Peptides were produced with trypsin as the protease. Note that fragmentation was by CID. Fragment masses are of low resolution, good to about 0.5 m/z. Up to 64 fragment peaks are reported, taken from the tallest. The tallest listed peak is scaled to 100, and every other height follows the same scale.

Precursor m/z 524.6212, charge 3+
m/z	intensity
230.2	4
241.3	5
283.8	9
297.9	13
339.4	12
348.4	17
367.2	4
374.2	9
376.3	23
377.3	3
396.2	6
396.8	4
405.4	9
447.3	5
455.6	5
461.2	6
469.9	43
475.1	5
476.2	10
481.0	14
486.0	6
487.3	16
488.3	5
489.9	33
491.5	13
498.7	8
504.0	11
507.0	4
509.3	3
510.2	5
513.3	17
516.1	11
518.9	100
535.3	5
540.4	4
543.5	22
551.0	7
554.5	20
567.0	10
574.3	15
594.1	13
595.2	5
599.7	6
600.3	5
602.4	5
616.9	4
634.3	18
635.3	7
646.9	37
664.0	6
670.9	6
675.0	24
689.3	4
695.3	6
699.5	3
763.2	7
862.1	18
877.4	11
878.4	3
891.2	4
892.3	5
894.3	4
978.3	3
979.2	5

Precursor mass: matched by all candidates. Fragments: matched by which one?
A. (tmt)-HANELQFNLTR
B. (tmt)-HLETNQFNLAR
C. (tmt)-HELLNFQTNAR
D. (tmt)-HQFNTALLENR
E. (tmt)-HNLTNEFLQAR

(E)
In terms of matched b and y ions, the counts are 4 for A, 5 for B, 4 for C, 2 for D and 20 for E.

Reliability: very strong, 99%
Fragment ions:
374.2	y3 +QAR
487.3	y4 +L
634.3	y5 +F
877.4	y7 +NE
489.9	y8++ +T
367.2	b1 +(tmt)-H
297.9	b3++ +NL
695.3	b4 +T
348.4	b4++
405.4	b5++ +N
469.9	b6++ +E
543.5	b7++ +F
599.7	b8++ +L
518.9	parent-H2O+++
488.3	y4 M+1
635.3	y5 M+1
878.4	y7 M+1